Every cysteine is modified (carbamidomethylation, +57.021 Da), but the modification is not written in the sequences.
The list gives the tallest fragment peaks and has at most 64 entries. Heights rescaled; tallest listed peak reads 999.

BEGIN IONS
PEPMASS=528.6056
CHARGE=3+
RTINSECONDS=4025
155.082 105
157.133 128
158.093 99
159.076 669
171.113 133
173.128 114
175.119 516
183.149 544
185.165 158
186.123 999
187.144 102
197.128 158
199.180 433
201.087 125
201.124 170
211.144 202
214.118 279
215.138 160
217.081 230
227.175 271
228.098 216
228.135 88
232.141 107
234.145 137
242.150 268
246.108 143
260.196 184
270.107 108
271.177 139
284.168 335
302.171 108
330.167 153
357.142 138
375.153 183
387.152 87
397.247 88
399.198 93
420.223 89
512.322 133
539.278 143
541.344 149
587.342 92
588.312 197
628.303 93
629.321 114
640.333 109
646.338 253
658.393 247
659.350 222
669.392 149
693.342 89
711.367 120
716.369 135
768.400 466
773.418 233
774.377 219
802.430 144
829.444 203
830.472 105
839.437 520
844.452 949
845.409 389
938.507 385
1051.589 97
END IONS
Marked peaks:
159.076 b2
228.098 b3-H2O
228.135 int VAG
242.150 int GAL
246.108 b3
284.168 y2
330.167 int SEI
375.153 int SASE
399.198 y3
420.223 y8²⁺
640.333 y5
768.400 y7
839.437 y8
938.507 y9
1051.589 y10
Peptide candidates:
1) SASASEIVAGALQDHK (prob. 0.99)
PTMs: none
Chemical formula: C66H110N20O25
Theoretical neutral mass: 1582.7951 Da
Precursor mass error: -0.1 ppm
Bond coverage: 9 of 15
Taxon: Cupriavidus metallidurans

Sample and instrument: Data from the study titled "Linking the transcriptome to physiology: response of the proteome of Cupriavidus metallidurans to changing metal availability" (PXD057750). The sample was prepared from Cupriavidus metallidurans CH34. Sample conditions: medium: Tris-buffered mineral salt medium with sodium gluconate. Protease for the digest: trypsin. Instrument: Orbitrap Exploris 480; fragmentation: HCD.